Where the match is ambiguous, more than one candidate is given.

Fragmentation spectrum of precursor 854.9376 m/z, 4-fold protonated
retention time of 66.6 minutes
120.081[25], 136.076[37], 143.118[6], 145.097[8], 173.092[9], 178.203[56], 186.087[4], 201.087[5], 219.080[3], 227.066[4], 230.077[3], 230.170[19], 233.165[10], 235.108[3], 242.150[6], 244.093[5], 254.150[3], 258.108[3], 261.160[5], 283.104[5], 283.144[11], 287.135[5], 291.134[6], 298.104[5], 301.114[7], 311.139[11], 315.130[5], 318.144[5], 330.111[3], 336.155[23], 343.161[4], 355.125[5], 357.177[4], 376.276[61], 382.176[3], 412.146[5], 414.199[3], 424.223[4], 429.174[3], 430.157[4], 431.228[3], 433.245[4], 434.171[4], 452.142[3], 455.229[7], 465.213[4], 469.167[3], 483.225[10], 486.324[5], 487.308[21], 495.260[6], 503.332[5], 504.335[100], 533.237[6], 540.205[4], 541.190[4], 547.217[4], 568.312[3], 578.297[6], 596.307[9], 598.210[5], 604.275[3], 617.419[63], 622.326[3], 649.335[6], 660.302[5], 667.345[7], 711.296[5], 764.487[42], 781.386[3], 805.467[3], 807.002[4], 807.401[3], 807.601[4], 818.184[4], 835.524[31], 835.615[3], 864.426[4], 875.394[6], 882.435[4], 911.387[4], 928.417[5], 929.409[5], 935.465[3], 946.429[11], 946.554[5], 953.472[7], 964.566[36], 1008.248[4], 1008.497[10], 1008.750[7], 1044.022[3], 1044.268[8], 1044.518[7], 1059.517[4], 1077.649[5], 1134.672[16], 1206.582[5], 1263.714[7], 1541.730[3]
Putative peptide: TAYFLASQAM[Oxidation]VDNLALQDGQEGIEAFIQK[TMT6plex]
Conf.: almost certain, 99%
PTMs: oxidation on M10 and a TMT 6/10/11-plex tag on K29
Elemental formula: C149[13C]4H239N36[15N]O49S
Theoretical neutral mass: 3415.7173 Da
Matched intensity: 74%
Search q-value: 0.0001
From protein: Enoyl-CoA hydratase domain-containing protein 3, mitochondrial (Echdc3, Q9D7J9)
Taxon: Mus musculus
Observed mass: 3415.721 Da
Residues whose order the peaks leave open: T1-A2, S7-Q8, M10-L14, A15-Q20
Marked peaks:
  376.276 y1
  504.335 y2
  617.419 y3
  764.487 y4
  835.524 y5
  964.566 y6
  1077.649 y7
  1134.672 y8
  1263.714 y9
  173.092 b2
  336.155 b3
  483.225 b4
  596.307 b5
  667.345 b6
  882.435 b8
  953.472 b9
  1541.730 b14
  486.324 y2-H2O
  487.308 y2-NH3
  946.554 y6-H2O
  318.144 b3-H2O
  465.213 b4-H2O
  578.297 b5-H2O
  649.335 b6-H2O
  864.426 b8-H2O
  935.465 b9-H2O
  145.097 a2
  455.229 a4
  568.312 a5
  186.087 int(GQ)
  201.087 int(EA)
  219.080 int(AM[Oxidation])
  230.077 int(DN)
  233.165 int(FL-CO)
  235.108 int(AY)
  242.150 int(LQ)
  244.093 int(QD)
  258.108 int(QE)
  261.160 int(FL)
  283.144 int(YF-CO)
  287.135 int(ASQ)
  301.114 int(QDG)
  311.139 int(YF)
  315.130 int(GQE)
  343.161 int(DNL)
  357.177 int(LQD)
  382.176 int(AYF)
  414.199 int(DNLA)
  424.223 int(YFL)
  429.174 int(QDGQ)
  430.157 int(DGQE)
  434.171 int(SQAM[Oxidation])
  495.260 int(AYFL)
  120.081 imm F
  136.076 imm Y
  230.170 whole tag

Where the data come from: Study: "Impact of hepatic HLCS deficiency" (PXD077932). Sample organism: Mus musculus. The sample: run type: fraction series; material: liver; genotype: Hlcs floxed; time: 24 h fasted; tmt mix: eGFP-injected control and iCre-injected Hlcs liver knockout; fraction: 1. Protein cleavage by trypsin. The instrument in this experiment was Orbitrap Fusion Lumos; ions were fragmented by HCD.